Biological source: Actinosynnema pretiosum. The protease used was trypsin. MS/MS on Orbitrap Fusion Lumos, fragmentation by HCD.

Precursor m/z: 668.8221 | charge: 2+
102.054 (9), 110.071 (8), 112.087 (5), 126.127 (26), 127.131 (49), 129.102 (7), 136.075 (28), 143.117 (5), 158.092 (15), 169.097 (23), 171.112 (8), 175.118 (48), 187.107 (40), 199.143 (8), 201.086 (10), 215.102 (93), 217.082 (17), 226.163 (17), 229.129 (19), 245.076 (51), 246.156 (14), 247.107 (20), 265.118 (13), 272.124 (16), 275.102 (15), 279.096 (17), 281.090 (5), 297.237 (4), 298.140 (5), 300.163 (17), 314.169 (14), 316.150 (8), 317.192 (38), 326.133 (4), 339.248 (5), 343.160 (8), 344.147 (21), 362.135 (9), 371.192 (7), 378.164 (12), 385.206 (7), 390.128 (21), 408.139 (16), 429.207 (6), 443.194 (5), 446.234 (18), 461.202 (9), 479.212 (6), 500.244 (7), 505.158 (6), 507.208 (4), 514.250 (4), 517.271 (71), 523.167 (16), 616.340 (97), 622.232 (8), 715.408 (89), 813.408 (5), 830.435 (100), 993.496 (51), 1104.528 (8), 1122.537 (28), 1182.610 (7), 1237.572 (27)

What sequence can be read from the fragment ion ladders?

The neutral mass of the precursor (m/z 668.8221, 2+) is 1335.630 Da.

y series, C-terminal residue first, counted from water plus a proton (19.018):
y1 175.118: +156.100 = R
y2 246.156: +71.038 = A
y3 317.192: +71.036 = A
y4 446.234: +129.042 = E
y5 517.271: +71.037 = A
y6 616.340: +99.069 = V
y7 715.408: +99.068 = V
y8 830.435: +115.027 = D
y9 993.496: +163.061 = Y
y10 1122.537: +129.041 = E
y11 1237.572: +115.035 = D
What remains between the final y ion and the whole peptide (MH+)? 99.06 = V

b ladder as read from the N-terminus, with a proton (1.007) as the base:
b2 215.102: +214.095 = a gap that could be D + V
b3 344.147: +129.045 = E
b4 507.208: +163.061 = Y
b5 622.232: +115.024 = D

The match is VDEYDVVAEAAR (calculated mass 1335.631 Da).

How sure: confident
Interpreted peaks: {"175.118": "y1", "246.156": "y2", "317.192": "y3", "446.234": "y4", "517.271": "y5", "616.340": "y6", "715.408": "y7", "830.435": "y8", "993.496": "y9", "1122.537": "y10", "1237.572": "y11", "215.102": "b2", "344.147": "b3", "507.208": "b4", "622.232": "b5", "158.092": "y1-17", "229.129": "y2-17", "300.163": "y3-17", "429.207": "y4-17", "500.244": "y5-17", "813.408": "y8-17", "1104.528": "y10-18", "326.133": "b3-18", "187.107": "a2", "316.150": "a3", "479.212": "a4", "143.117": "VA-28 internal", "171.112": "VA internal", "199.143": "VV internal", "201.086": "AE internal", "217.082": "DE-28 internal", "245.076": "DE internal", "272.124": "AEA internal", "279.096": "YD internal", "314.169": "DVV internal", "343.160": "AEAA internal", "371.192": "VAEA internal", "378.164": "YDV internal", "385.206": "DVVA internal", "390.128": "DEY-18 internal", "408.139": "DEY internal", "523.167": "DEYD internal", "102.054": "imm(E)", "112.087": "imm(R-17)", "136.075": "imm(Y)"}